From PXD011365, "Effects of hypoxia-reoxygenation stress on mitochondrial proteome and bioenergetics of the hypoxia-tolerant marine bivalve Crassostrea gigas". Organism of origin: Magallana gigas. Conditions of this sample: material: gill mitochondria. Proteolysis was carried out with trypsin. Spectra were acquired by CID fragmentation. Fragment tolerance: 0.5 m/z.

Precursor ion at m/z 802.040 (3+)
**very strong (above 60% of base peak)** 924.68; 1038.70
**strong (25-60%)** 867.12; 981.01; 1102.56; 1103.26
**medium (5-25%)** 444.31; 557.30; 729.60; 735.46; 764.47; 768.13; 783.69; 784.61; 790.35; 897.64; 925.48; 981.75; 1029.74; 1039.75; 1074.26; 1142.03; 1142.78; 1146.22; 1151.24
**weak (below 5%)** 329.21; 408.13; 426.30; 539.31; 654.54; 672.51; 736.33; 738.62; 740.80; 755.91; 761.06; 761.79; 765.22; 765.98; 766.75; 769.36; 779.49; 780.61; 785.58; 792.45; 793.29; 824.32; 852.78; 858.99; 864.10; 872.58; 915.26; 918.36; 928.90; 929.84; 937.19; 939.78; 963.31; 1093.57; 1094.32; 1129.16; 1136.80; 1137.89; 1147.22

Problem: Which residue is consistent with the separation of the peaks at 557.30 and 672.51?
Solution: With a residue mass of 115.03, aspartate (D) matches the gap of 115.21.

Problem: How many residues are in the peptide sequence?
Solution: Number of residues: 21.

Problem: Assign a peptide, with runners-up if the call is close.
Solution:
1. LSGADLDSDDFEEIEELLHEK: 99%

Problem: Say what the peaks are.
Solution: {"924.68": "y15^2", "1038.70": "y17^2", "1102.56": "y19^2", "981.01": "y16^2", "867.12": "y14^2", "1146.22": "y20^2", "1074.26": "y18^2", "764.47": "y20^3", "735.46": "y19^3", "1029.74": "y17-H2O^2", "444.31": "b5", "557.30": "b6", "897.64": "y7", "765.98": "y12^2", "539.31": "b6-H2O", "329.21": "b4", "672.51": "b7"}

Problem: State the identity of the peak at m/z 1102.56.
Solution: The ion observed at m/z 1102.56 is y19^2. It represents the last 19 residues (GADLDSDDFEEIEELLHEK), charge 2+.

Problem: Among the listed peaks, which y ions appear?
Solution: y7, y12, y14, y15, y16, y17, y18, y19 and y20.

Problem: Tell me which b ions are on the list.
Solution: b4, b5, b6 and b7.